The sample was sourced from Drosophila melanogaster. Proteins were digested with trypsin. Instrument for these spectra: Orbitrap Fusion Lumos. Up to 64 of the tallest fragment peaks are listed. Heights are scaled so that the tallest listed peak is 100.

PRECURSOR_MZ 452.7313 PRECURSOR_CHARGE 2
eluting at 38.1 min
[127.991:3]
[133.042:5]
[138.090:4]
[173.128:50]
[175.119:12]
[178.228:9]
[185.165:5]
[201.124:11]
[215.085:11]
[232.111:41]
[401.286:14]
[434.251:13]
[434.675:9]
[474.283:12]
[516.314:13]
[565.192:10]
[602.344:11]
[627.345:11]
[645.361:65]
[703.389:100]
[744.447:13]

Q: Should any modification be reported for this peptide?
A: Yes (carbamidomethylation on C1).

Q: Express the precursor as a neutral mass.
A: Using (m/z − 1.00728) × 2, the mass is 903.448 Da.

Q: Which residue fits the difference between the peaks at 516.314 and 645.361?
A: Gap of 129.047 observed, consistent with residue mass 129.043 for glutamate (E).

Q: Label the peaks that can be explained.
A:
175.12,y(1)
401.29,y(3)
516.31,y(4)
645.36,y(5)
627.35,y(5)-H2O
133.04,a(1)
232.11,a(2)

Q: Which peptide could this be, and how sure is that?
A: C[+57.0215]VEDLLR - very high, 98%

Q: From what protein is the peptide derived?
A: Pleckstrin homology domain-containing family F member 1 homolog (rush, O76902), residues 129 to 135.

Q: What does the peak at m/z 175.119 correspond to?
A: Identity of m/z 175.119: y(1) - the last residue (R), charge 1+.